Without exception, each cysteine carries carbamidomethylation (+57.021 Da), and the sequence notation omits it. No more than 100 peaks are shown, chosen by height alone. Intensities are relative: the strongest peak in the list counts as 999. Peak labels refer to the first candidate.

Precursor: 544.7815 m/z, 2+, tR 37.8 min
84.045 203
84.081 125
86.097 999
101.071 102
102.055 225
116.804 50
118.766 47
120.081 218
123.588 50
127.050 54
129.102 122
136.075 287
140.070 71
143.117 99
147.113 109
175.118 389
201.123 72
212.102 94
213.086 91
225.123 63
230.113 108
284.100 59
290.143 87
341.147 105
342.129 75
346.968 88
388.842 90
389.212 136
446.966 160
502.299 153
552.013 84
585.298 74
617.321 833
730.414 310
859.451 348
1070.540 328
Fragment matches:
- immonium E-H2O, 84.045
- immonium L/I, 86.097
- a1, 101.071
- immonium E, 102.055
- y1, 175.118
- b2-H2O, 212.102
- b2-NH3, 213.086
- b2, 230.113
- y2, 290.143
- b3-H2O, 341.147
- b3-NH3, 342.129
- y3, 389.212
- y4, 502.299
- y5, 617.321
- y6, 730.414
- y7, 859.451
Peptide candidates:
1) QTEIDIVDR (confidence 99%)
Chemical formula: C45H77N13O18 | Monoisotopic mass: 1087.5510 Da | Precursor mass error: -2.3 ppm | Bond coverage: 7 of 8 | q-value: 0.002 | Order not shown by the fragments: Q1-T2

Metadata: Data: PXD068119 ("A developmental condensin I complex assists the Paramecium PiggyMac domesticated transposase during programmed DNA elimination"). The sample analysed here came from Paramecium tetraurelia. Digestion was done with trypsin. MS/MS acquired on timsTOF Pro 2.